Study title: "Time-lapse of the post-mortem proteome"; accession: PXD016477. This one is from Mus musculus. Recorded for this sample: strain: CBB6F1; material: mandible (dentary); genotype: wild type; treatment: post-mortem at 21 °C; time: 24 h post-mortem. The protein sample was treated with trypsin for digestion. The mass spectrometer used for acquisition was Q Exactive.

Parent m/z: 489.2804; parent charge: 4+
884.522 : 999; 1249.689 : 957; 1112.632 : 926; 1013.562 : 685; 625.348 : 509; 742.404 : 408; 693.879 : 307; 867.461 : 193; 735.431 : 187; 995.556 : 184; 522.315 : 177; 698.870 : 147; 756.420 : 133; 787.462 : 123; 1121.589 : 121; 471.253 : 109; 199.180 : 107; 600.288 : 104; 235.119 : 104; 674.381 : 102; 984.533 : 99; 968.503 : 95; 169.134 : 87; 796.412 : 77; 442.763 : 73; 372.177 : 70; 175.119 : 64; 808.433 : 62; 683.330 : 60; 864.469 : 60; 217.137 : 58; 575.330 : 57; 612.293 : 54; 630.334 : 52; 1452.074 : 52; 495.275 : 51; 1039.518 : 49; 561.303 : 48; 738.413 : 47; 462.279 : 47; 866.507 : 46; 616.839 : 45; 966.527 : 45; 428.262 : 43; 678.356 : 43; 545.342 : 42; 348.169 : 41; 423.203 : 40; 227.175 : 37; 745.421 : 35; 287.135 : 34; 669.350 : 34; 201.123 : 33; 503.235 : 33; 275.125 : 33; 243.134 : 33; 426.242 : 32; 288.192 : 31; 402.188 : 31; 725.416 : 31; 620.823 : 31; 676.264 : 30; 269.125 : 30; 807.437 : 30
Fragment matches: y7+ at 884.522, y10+ at 1249.689, y9+ at 1112.632, y8+ at 1013.562, y10++ at 625.348, y12++ at 742.404, y11++ at 693.879, y8-H2O+ at 995.556, y6+ at 787.462, a2+ at 199.180, internal-PHHVE at 600.288, internal-PH at 235.119, y5+ at 674.381, y7++ at 442.763, internal-PHH at 372.177, y14++ at 864.469, y12+++ at 495.275, internal-PLERLE at 738.413, y7-H2O+ at 866.507, y10-NH3++ at 616.839, y4+ at 545.342, b2+ at 227.175, internal-HHVE at 503.235, internal-HH at 275.125, internal-LE at 243.134
Leading candidate: IILMPHHVEPLERLEK (prob. 0.99)
Molecular formula: C89H148N24O23S; Mass error: +2.8 ppm; Matched intensity: 70%; Source protein: Serpin H1 (Serpinh1, P19324); Position in protein: 267-282; Measured neutral mass: 1953.092 Da; Cleavage: one end was not made by the enzyme; Residues the ladder does not order: L3-M4, R13-K16